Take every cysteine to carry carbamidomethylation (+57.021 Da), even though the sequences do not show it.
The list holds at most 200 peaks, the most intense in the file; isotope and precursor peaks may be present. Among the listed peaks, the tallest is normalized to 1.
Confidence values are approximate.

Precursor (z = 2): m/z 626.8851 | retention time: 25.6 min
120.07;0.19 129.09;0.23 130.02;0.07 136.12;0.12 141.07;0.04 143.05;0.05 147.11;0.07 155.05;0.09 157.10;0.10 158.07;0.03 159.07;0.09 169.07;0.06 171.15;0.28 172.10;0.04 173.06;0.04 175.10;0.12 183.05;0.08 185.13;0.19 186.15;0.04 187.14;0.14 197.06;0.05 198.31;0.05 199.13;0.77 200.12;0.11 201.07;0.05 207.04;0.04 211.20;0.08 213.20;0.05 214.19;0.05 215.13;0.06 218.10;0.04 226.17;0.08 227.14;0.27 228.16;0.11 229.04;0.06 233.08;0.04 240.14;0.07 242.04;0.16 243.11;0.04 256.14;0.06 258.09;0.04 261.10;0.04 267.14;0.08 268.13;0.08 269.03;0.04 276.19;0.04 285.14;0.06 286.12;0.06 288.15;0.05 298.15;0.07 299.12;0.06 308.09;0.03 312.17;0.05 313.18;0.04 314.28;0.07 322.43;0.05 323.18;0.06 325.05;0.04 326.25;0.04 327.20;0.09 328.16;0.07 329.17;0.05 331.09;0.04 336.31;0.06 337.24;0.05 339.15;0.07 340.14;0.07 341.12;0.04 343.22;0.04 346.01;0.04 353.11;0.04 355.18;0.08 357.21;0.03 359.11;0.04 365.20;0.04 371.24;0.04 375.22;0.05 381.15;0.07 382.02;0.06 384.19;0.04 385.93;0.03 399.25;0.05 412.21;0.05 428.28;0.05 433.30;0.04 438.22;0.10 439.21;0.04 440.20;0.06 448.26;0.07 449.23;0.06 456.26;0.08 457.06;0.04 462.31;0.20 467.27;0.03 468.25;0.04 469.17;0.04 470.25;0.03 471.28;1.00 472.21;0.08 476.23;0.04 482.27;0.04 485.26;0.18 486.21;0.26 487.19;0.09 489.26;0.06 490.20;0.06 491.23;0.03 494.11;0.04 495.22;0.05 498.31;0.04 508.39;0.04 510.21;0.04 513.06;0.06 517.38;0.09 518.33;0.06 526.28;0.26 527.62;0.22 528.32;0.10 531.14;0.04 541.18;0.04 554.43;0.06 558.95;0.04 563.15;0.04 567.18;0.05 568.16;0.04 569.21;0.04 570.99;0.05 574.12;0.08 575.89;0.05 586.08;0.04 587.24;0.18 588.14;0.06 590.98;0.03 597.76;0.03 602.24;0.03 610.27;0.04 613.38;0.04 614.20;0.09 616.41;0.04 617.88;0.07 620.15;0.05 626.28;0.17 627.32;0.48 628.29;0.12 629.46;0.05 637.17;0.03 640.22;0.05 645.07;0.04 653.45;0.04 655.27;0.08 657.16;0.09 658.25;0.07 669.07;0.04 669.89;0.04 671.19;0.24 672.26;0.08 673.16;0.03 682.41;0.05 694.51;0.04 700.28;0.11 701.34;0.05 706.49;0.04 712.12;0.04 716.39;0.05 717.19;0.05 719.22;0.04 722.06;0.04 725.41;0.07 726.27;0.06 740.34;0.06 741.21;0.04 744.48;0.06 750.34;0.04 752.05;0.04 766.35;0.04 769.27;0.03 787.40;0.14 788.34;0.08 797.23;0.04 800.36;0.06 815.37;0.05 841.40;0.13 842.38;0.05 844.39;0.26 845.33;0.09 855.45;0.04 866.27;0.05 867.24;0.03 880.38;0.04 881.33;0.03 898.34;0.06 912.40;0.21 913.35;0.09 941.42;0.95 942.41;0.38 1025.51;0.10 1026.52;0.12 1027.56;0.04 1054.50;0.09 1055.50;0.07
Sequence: VVLPGSLTPLTR
Est. probability: 0.99
Modifications: none; Elemental formula: C57H101N15O16; Precursor mass error: +0.5 ppm; Share of listed intensity explained: 30%; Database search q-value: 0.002; Protein: Uncharacterized protein, isoform B (Dmel\CG10600, B7YZX6); Position in protein: 1271-1282; Measured neutral mass: 1251.756 Da; Stretches of unproven order: P9-T11
Peak annotations:
157.10	y1-H2O+
171.15	a2+
175.10	y1+
199.13	b2+
312.17	b3+
438.22	a5+
471.28	y9++
486.21	y4+
487.19	y4+ 13C
587.24	y5+
588.14	y5+ 13C
700.28	y6+
701.34	y6+ 13C
787.40	y7+
788.34	y7+ 13C
844.39	y8+
845.33	y8+ 13C
941.42	y9+
942.41	y9+ 13C
1054.50	y10+
1055.50	y10+ 13C

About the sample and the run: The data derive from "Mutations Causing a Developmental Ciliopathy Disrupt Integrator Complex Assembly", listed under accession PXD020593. The study's record names Drosophila melanogaster and Homo sapiens. Recorded for this sample: strain: S2. Digestion of the proteins employed trypsin. Note that the instrument was Orbitrap Fusion. Low-resolution MS/MS; allow 0.5 m/z on fragment masses.